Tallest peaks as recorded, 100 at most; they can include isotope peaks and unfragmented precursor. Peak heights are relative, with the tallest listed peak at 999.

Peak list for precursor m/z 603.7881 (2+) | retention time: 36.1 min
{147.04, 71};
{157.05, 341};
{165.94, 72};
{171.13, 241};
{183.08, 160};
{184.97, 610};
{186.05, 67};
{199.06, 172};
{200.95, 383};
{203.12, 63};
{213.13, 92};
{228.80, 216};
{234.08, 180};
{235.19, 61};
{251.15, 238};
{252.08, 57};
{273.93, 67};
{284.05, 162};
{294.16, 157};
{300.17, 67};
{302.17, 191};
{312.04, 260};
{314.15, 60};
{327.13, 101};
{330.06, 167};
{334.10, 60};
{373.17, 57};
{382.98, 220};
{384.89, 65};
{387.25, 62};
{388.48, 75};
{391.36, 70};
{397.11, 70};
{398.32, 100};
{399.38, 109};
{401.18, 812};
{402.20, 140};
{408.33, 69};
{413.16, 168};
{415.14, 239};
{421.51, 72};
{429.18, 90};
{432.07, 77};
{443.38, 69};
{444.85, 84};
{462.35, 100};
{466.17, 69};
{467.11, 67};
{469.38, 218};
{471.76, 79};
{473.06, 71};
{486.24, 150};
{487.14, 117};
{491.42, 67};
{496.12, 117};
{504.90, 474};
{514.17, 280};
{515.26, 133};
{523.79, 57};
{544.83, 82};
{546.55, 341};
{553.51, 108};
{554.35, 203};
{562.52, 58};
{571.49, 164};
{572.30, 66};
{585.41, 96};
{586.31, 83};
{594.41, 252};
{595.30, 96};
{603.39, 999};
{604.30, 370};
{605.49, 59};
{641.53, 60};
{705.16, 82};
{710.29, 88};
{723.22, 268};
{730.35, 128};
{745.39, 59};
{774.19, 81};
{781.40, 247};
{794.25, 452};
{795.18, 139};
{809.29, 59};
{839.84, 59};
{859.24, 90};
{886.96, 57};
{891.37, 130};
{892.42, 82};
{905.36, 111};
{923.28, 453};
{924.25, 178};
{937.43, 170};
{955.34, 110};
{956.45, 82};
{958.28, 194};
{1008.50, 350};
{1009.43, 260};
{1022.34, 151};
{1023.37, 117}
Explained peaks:
mz,ion
147.04,y1 +K
723.22,y6
794.25,y7 +A
923.28,y8 +E
462.35,y8^2
1022.34,y9 +V
184.97,b2 +AL
284.05,b3 +V
413.16,b4 +E
466.17,b5-18
157.05,a2
795.18,y7 13C
924.25,y8 13C
1023.37,y9 13C
Candidate peptides:
1. ALVEAEGNM[Oxidation]EK [0.98]
Chemical formula: C49H83N13O20S | Calculated mass: 1205.5598 Da | Error: +1.5 ppm | Intensity explained: 20% | Backbone bonds with an ion: 5 of 10 | Observed mass: 1205.562 Da | Order taken from the database: A1-L2, E6-E10

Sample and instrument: Sampled organism(s): Filifactor alocis. Sample conditions: material: cells; medium: fastidious anaerobe agar; time: 3 days; extract: tryptic digest (PreOmics iST). Protein digestion was performed with trypsin. The spectra come from Orbitrap Fusion, and fragmentation was by HCD. The fragment scans are low resolution (about ±0.5 m/z).